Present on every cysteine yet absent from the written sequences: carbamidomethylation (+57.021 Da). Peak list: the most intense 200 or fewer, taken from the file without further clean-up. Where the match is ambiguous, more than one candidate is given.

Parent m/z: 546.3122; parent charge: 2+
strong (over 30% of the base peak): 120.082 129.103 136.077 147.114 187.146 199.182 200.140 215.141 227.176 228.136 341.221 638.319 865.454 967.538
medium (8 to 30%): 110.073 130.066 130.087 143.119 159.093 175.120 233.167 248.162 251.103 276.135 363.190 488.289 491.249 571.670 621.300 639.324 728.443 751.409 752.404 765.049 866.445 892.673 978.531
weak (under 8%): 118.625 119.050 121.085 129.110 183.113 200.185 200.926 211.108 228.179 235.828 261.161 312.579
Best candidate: LLNIFQDTK [very strong]
Mods: none
Formula: C50H82N12O15
Precursor mass error: +6.9 ppm
Matched intensity: 65%
Bonds covered: 8 of 8
Protein match: ERO1-like protein beta (ERO1B, Q86YB8)
Residues: 343-351
Protein's organism: Homo sapiens
Fragment ions: imm. F 120.082, imm. F isotope 121.085, y1-H2O+ 129.103, y1-NH3+ 130.087, y1+ 147.114, a2+ 199.182, int LN-CO 200.140, a2+ isotope 200.185, b2+ 227.176, int LN 228.136, b2+ isotope 228.179, int IF-CO 233.167, y2+ 248.162, int IF 261.161, int FQ 276.135, b3+ 341.221, y3+ 363.190, int LNIF 488.289, y4+ 491.249, y5+ 638.319, y5+ isotope 639.324, y6+ 751.409, y7+ 865.454, y8+ 978.531

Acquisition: The sample comes from Homo sapiens. Fragmentation type: HCD.